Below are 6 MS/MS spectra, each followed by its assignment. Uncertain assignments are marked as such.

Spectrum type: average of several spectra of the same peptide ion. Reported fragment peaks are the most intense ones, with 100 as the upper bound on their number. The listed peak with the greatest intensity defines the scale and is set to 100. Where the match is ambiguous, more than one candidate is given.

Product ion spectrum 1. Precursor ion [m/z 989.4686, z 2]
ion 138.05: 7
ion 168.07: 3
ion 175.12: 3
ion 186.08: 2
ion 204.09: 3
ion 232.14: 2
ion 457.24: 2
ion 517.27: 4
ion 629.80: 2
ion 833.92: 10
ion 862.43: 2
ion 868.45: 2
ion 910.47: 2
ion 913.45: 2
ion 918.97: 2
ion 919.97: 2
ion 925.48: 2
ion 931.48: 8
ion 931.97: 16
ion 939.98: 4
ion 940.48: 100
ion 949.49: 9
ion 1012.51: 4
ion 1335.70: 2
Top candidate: [iTRAQ4plex]-SNTK[iTRAQ4plex]S[Phospho]S[Phospho]GFRRSFR [speculative] or [iTRAQ4plex]-SNT[Phospho]K[iTRAQ4plex]S[Phospho]SGFRRSFR [speculative] or [iTRAQ4plex]-S[Phospho]NTK[iTRAQ4plex]S[Phospho]SGFRRSFR [speculative] or [iTRAQ4plex]-SNTK[iTRAQ4plex]S[Phospho]SGFRRS[Phospho]FR [speculative]
These differ only in where the modification sits.
Ion assignments for the leading candidate: {"y1": 175.12, "y7": 925.48, "b1": 232.14, "b5-H2O": 868.45, "precursor-H3PO4++": 940.48}

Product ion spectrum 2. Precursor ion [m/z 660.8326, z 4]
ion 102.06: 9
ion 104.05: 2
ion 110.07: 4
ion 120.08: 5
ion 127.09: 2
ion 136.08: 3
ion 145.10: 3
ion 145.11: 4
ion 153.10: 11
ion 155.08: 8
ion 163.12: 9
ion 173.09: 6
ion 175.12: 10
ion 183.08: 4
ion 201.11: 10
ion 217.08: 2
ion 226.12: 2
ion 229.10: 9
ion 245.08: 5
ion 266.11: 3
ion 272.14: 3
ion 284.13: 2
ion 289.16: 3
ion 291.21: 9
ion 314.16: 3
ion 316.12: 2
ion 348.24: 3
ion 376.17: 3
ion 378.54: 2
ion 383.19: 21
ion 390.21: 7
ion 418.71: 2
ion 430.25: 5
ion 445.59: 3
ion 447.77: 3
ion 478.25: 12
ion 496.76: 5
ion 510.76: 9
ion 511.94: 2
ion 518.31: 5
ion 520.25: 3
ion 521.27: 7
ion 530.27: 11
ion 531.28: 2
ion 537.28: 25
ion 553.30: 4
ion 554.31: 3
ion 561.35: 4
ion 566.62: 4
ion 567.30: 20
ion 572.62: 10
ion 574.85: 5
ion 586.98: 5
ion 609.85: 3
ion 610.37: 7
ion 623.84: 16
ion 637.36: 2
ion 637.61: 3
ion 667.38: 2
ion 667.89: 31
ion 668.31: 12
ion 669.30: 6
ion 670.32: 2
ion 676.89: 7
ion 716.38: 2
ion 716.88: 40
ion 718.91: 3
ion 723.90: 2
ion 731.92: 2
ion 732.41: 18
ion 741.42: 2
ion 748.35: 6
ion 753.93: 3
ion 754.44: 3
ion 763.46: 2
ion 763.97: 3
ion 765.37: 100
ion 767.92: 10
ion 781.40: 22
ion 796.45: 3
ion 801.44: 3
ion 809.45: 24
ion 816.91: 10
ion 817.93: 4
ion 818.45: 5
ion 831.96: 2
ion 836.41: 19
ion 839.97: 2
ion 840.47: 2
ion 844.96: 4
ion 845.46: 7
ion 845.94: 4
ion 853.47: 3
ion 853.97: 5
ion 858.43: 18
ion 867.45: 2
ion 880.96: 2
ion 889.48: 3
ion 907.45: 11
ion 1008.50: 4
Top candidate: [iTRAQ4plex]-ERPRS[Phospho]AVLLADEATAAPMFTNR [firm]
Explained intensity: 71%
From protein: A-kinase anchor protein 13 (Akap13, E9Q394)
Location: 1835-1856
Ion assignments: {"y1": 175.12, "y2": 289.16, "y3": 390.21, "y4": 537.28, "y5": 668.31, "y6": 765.37, "y6++": 383.19, "y7": 836.41, "y7++": 418.71, "y8": 907.45, "y9": 1008.50, "b2": 430.25, "b7++": 510.76, "b8++": 567.30, "b8+++": 378.54, "b9++": 623.84, "b11++": 716.88, "b11+++": 478.25, "b12++": 781.40, "b12+++": 521.27, "b13++": 816.91, "y2-NH3": 272.14, "y4-NH3": 520.25, "y6-NH3": 748.35, "b8-H3PO4++": 518.31, "b9-H3PO4++": 574.85, "b10-H3PO4++": 610.37, "b11-H3PO4++": 667.89, "b12-H3PO4++": 732.41, "b13-H3PO4++": 767.92, "b14-H3PO4++": 818.45, "b14-H2O++": 858.43, "b15-H3PO4++": 853.97, "b16-H3PO4++": 889.48, "AT-CO internal": 145.10, "AT-H2O internal": 155.08, "AT internal": 173.09, "PM-CO internal": 201.11, "DE-CO internal": 217.08, "PM internal": 229.10, "DE internal": 245.08, "ADE internal": 316.12, "PMF internal": 376.17, "Imm-E": 102.06, "Imm-M": 104.05, "Imm-F": 120.08, "whole tag": 145.11}

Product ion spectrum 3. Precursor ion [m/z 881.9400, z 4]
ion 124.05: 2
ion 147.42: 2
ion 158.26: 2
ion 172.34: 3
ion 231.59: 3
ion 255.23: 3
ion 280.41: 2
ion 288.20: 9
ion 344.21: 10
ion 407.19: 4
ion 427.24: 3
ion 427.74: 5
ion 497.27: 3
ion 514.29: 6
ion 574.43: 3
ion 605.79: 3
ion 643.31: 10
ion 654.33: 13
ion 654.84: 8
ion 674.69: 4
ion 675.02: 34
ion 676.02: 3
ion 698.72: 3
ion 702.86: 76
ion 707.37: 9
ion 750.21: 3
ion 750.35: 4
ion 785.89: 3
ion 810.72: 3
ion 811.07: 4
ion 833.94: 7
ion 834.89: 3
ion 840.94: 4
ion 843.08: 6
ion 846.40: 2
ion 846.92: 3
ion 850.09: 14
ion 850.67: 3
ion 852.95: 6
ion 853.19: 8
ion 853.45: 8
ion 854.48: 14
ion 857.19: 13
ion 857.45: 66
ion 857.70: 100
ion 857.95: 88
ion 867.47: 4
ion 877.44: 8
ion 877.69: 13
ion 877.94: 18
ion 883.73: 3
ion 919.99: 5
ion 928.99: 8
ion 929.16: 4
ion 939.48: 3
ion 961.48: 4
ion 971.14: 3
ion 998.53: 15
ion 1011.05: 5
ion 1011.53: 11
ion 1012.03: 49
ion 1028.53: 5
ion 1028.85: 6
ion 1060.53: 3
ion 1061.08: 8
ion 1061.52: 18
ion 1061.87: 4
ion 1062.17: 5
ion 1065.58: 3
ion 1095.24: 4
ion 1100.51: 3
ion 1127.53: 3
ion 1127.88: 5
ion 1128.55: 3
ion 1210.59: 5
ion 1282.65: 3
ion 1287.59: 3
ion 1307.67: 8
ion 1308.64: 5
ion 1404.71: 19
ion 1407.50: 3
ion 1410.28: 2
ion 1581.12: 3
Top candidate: [iTRAQ4plex]-AQPSDNAPEK[iTRAQ4plex]GNK[iTRAQ4plex]SPS[Phospho]PPPDGSPAATPEIR [fair] or [iTRAQ4plex]-AQPSDNAPEK[iTRAQ4plex]GNK[iTRAQ4plex]S[Phospho]PSPPPDGSPAATPEIR [speculative]
These differ only in where the modification sits.
From protein: Myc box-dependent-interacting protein 1 (Bin1, O08539)
Location: 283-312
Ion assignments for the leading candidate: {"y2": 288.20, "y4": 514.29, "y8": 854.48, "y8++": 427.74, "y10": 998.53, "y12": 1210.59, "y12++": 605.79, "y13": 1307.67, "y13++": 654.33, "y14": 1404.71, "y14++": 702.86, "y16++": 834.89, "y25+++": 961.48, "y27+++": 1028.85, "b2": 344.21, "b5": 643.31, "b14++": 928.99, "b20+++": 843.08, "y4-NH3": 497.27, "y16-H3PO4++": 785.89, "b10-H2O++": 654.84, "b14-H2O++": 919.99, "b16-H3PO4++": 1012.03, "b17-H3PO4++": 1060.53, "precursor-H3PO4++++": 857.45, "precursor-H2O++++": 877.44, "precursor-NH3++++": 877.69, "PPPD internal": 407.19, "precursor-H3PO4++++ M+1": 857.70, "precursor-H3PO4++++ M+2": 857.95, "precursor-NH3++++ M+1": 877.94}

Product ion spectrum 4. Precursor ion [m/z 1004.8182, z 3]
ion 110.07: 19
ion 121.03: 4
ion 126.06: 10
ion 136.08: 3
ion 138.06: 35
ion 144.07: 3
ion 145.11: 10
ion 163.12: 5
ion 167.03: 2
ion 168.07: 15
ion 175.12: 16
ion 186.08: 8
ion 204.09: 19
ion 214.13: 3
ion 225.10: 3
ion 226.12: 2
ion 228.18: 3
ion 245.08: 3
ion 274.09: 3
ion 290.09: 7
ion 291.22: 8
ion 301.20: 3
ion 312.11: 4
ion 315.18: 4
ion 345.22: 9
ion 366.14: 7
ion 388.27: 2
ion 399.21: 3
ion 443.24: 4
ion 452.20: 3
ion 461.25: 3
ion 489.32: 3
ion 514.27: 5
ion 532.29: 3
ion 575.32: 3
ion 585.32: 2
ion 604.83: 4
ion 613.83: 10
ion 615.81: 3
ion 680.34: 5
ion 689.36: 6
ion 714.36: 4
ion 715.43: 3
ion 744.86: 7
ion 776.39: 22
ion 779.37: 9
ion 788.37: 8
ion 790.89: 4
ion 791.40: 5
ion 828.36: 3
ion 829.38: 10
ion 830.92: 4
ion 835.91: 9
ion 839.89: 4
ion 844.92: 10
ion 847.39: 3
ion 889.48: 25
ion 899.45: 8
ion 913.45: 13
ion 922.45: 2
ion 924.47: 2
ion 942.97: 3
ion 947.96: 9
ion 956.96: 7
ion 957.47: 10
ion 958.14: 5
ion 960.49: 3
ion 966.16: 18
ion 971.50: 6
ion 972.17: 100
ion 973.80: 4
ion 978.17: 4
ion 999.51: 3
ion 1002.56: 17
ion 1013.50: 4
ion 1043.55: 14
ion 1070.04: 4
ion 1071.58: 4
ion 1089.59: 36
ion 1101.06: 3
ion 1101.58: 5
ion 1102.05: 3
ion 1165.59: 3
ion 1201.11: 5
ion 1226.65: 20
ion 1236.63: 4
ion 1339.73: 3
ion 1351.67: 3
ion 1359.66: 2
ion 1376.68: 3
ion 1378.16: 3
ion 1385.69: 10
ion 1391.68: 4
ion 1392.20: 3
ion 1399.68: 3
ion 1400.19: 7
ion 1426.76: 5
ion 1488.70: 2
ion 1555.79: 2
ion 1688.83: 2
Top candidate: [iTRAQ4plex]-S[Phospho]TQAAEDK[iTRAQ4plex]EEESLHSIISNTEAVR [good] or [iTRAQ4plex]-ST[Phospho]QAAEDK[iTRAQ4plex]EEESLHSIISNTEAVR [speculative]
These differ only in where the modification sits.
Explained intensity: 60%
From protein: Heat shock protein 75 kDa, mitochondrial (Trap1, Q9CQN1)
Location: 61-84
Ion assignments for the leading candidate: {"y1": 175.12, "y3": 345.22, "y5": 575.32, "y6": 689.36, "y7": 776.39, "y8": 889.48, "y9": 1002.56, "y10": 1089.59, "y11": 1226.65, "y11++": 613.83, "y12": 1339.73, "y13": 1426.76, "y17++": 1043.55, "y18++": 1101.06, "y19++": 1165.59, "y20++": 1201.11, "y21++": 1236.63, "b1": 312.11, "y10-H2O": 1071.58, "y11-H2O++": 604.83, "b2-H3PO4": 315.18, "b3-H3PO4": 443.24, "b4-H3PO4": 514.27, "b5-H3PO4": 585.32, "b6-H3PO4": 714.36, "b7-H3PO4": 829.38, "b8-H3PO4": 1101.58, "b9-H3PO4++": 615.81, "b10-H3PO4": 1359.66, "b10-H3PO4++": 680.34, "b11-H3PO4": 1488.70, "b11-H3PO4++": 744.86, "b12-H3PO4++": 788.37, "b12-H2O++": 828.36, "b13-H3PO4": 1688.83, "b13-H3PO4++": 844.92, "b14-H3PO4++": 913.45, "b15-H3PO4++": 956.96, "b16-H3PO4++": 1013.50, "b17-H3PO4++": 1070.04, "precursor-H3PO4+++": 972.17, "HS internal": 225.10, "ED internal": 245.08, "Imm-H": 110.07, "whole tag": 145.11, "b15-H3PO4++ M+1": 957.47}

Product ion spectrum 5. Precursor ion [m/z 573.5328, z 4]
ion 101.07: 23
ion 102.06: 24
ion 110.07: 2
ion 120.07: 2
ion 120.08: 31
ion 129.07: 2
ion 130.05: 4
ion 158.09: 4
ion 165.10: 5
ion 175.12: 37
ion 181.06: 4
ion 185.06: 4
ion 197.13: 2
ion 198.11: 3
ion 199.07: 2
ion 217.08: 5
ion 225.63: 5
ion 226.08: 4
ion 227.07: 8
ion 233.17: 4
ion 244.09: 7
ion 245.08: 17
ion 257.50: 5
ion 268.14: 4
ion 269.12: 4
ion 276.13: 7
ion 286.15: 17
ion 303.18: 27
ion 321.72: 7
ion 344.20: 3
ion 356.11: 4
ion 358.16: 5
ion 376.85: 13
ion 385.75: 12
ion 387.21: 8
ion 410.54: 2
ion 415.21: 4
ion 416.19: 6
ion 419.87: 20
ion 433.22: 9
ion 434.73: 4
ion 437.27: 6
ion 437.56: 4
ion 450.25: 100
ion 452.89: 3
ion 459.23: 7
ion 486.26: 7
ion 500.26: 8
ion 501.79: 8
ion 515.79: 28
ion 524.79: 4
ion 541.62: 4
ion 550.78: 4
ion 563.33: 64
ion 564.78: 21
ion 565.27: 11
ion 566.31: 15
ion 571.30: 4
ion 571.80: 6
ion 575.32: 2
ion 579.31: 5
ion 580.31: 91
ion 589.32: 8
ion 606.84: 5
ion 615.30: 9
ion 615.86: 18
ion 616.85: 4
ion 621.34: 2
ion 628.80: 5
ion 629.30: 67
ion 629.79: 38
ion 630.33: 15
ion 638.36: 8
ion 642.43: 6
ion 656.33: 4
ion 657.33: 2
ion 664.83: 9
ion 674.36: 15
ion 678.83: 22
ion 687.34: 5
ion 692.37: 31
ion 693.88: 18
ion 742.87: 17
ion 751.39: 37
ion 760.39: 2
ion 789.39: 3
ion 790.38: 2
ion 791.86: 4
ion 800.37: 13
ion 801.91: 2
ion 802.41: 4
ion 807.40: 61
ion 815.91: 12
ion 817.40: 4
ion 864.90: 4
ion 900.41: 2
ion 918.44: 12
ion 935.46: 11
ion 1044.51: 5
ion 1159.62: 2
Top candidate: [iTRAQ4plex]-RK[iTRAQ4plex]S[Phospho]QMEEVQDELFQR [firm]
Explained intensity: 78%
From protein: Epidermal growth factor receptor kinase substrate 8 (Eps8, Q08509)
Location: 682-696
Ion assignments: {"y1": 175.12, "y2": 303.18, "y3": 450.25, "y3++": 225.63, "y4": 563.33, "y5": 692.37, "y6": 807.40, "y7": 935.46, "b4++": 434.73, "b5++": 500.26, "b6++": 564.78, "b6+++": 376.85, "b7++": 629.30, "b7+++": 419.87, "b8++": 678.83, "b8+++": 452.89, "b10++": 800.37, "b11++": 864.90, "y1-NH3": 158.09, "y2-NH3": 286.15, "y3-NH3": 433.22, "y5-H2O": 674.36, "y6-H2O": 789.39, "y6-NH3": 790.38, "y7-NH3": 918.44, "y7-H2O++": 459.23, "b3-H3PO4": 642.43, "b3-H3PO4++": 321.72, "b4-H3PO4++": 385.75, "b6-H3PO4++": 515.79, "b7-H3PO4": 1159.62, "b7-H3PO4++": 580.31, "b9-H3PO4++": 693.88, "b10-H3PO4++": 751.39, "b10-NH3++": 791.86, "b11-H3PO4++": 815.91, "DE-CO internal": 217.08, "DE-H2O internal": 227.07, "QD internal": 244.09, "DE internal": 245.08, "FQ internal": 276.13, "EEV internal": 358.16, "Imm-Q": 101.07, "Imm-E": 102.06, "Imm-F": 120.08, "b6++ M+1": 565.27, "b7++ M+1": 629.79}

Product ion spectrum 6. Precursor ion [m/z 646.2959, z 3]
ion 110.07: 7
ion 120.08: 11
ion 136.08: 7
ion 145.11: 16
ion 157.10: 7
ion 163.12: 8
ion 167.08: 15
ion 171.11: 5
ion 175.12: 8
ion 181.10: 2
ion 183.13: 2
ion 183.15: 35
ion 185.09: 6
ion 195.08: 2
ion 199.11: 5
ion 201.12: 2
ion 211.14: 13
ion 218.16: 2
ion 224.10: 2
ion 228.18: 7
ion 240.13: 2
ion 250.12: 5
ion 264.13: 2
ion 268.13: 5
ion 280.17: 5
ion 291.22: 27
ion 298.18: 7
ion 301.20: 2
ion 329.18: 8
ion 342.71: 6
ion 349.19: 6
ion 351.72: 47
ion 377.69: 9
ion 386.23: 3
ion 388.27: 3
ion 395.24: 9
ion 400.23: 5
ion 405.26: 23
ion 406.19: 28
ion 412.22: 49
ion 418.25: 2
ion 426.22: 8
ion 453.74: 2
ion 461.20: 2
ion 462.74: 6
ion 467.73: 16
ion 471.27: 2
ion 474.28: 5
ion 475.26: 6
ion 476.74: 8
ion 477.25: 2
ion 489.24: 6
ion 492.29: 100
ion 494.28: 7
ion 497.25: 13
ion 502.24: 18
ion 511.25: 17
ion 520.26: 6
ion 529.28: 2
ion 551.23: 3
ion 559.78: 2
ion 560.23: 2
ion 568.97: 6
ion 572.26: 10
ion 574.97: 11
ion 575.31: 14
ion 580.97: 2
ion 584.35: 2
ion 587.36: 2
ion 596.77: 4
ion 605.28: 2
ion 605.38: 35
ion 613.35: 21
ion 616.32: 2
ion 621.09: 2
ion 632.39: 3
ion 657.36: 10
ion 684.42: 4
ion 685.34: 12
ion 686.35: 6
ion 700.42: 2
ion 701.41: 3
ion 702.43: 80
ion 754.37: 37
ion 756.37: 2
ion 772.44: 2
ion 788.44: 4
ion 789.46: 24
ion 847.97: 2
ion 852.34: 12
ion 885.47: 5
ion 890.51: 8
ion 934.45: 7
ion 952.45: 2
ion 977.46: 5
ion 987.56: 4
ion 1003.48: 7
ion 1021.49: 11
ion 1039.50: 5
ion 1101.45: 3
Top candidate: [iTRAQ4plex]-TC[Carbamidomethyl]PS[Phospho]LS[Phospho]PTSPLSNK[iTRAQ4plex] [firm]
Explained intensity: 59%
From protein: E3 SUMO-protein ligase PIAS1 (Pias1, O88907)
Location: 480-493
Ion assignments: {"y1": 291.22, "y2": 405.26, "y3": 492.29, "y4": 605.38, "y5": 702.43, "y5++": 351.72, "y6": 789.46, "y6++": 395.24, "y7": 890.51, "y8": 987.56, "y8++": 494.28, "b2": 406.19, "y3-H2O": 474.28, "y4-H2O": 587.36, "y5-H2O": 684.42, "y5-H2O++": 342.71, "y6-NH3": 772.44, "y6-H2O++": 386.23, "b4-H3PO4": 572.26, "b6-H3PO4": 852.34, "a1": 218.16, "SP-CO internal": 157.10, "SP-H2O internal": 167.08, "PT-CO internal": 171.11, "PT-H2O internal": 181.10, "PL-CO internal": 183.15, "SP internal": 185.09, "PT internal": 199.11, "LS internal": 201.12, "PL internal": 211.14, "SPL-H2O internal": 280.17, "SPL internal": 298.18, "PLSN internal": 412.22, "whole tag": 145.11}

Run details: The sample under study is from Mus musculus. Fragmentation method: HCD.